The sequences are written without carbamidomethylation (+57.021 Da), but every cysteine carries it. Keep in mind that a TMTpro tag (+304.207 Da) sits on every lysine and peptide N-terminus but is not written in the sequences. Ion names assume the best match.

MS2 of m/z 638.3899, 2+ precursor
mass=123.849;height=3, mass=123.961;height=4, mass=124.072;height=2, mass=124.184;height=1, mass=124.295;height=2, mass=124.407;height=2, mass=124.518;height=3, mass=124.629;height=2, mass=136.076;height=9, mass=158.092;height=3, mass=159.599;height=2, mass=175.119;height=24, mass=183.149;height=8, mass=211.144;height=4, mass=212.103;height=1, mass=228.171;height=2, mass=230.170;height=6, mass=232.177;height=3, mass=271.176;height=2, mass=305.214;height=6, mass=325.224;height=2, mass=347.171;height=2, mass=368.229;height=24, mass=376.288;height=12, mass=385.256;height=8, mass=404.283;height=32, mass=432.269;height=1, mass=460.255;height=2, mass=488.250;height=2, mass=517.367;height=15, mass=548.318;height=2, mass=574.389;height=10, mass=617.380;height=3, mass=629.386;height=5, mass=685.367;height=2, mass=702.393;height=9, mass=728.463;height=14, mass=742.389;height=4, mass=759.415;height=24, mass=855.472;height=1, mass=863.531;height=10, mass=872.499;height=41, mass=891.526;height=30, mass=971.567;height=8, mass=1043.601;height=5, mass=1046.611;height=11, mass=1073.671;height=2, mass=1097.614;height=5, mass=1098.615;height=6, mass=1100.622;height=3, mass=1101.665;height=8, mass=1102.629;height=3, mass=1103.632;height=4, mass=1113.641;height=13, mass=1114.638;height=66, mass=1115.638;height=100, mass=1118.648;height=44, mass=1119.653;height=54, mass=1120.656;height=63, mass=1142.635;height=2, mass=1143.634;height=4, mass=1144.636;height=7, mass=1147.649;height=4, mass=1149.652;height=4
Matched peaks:
mz,ion
872.499,y(8)
404.283,b(1)
891.526,b(6)
175.119,y(1)
368.229,y(3)-NH3
759.415,y(7)
517.367,b(2)
728.463,b(5)
376.288,a(1)
863.531,a(6)
574.389,b(3)
702.393,y(6)
136.076,imm Y
385.256,y(3)
1101.665,b(8)
305.214,tag ion
629.386,parent-H2O++
742.389,y(7)-NH3
158.092,y(1)-NH3
685.367,y(6)-NH3
548.318,y(4)
1073.671,a(8)
271.176,y(2)-NH3
212.103,internal GPG
855.472,y(8)-NH3
Peptide candidates:
1. VIGPGYPIR: confident, 99%
Elemental formula: C54[13C]7H99N13[15N]2O14
Monoisotopic mass: 1274.7671 Da
Bonds covered: 6 of 8
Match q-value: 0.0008
Protein: Myelin-oligodendrocyte glycoprotein (Mog, Q61885)
Location: 33-41
Species: Mus musculus
Precursor neutral mass: 1274.765 Da

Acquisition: The sample was obtained from Mus musculus. Recorded for this sample: extract: streptavidin-enriched biotinylated proteins; fraction: fraction 9. Digestion of the proteins employed trypsin. Note that fragmentation was by HCD.